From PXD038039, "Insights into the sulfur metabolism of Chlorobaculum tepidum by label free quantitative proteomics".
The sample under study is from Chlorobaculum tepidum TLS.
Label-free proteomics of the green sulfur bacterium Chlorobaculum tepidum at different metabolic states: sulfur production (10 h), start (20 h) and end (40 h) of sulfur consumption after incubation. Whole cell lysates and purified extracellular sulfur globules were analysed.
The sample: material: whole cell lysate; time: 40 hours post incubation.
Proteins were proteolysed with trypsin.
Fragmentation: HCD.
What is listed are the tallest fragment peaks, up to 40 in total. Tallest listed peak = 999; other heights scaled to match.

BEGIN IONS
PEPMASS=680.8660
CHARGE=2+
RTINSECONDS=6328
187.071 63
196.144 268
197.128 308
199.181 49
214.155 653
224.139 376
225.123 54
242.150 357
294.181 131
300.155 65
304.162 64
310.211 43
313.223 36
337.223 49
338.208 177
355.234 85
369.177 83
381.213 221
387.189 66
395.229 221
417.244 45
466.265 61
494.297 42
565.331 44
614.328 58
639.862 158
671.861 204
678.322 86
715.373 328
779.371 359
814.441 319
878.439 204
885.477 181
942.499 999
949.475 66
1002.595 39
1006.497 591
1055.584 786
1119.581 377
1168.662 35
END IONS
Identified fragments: 304.162 = y2 +ER; 417.244 = y3 +I; 678.322 = y5 +NM(ox); 779.371 = y6 +T; 878.439 = y7 +V; 949.475 = y8 +A; 1006.497 = y9 +G; 1119.581 = y10 +I; 242.150 = b2 +QL; 355.234 = b3 +I; 614.328 = y5-CH4SO; 715.373 = y6-CH4SO; 814.441 = y7-CH4SO; 885.477 = y8-CH4SO; 942.499 = y9-CH4SO; 1055.584 = y10-CH4SO; 1168.662 = y11-CH4SO; 224.139 = b2-H2O; 225.123 = b2-NH3; 337.223 = b3-H2O; 338.208 = b3-NH3; 395.229 = b4-NH3; 466.265 = b5-NH3; 565.331 = b6-NH3; 214.155 = a2; 671.861 = precursor-H2O²⁺
What it could be:
#1 QLIGAVTNM(ox)IER [0.99]
Formula: C57H101N17O19S; Monoisotopic mass: 1359.7180 Da; Bonds covered: 8 of 11; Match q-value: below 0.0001; Species: Chlorobaculum tepidum; Observed mass: 1359.717 Da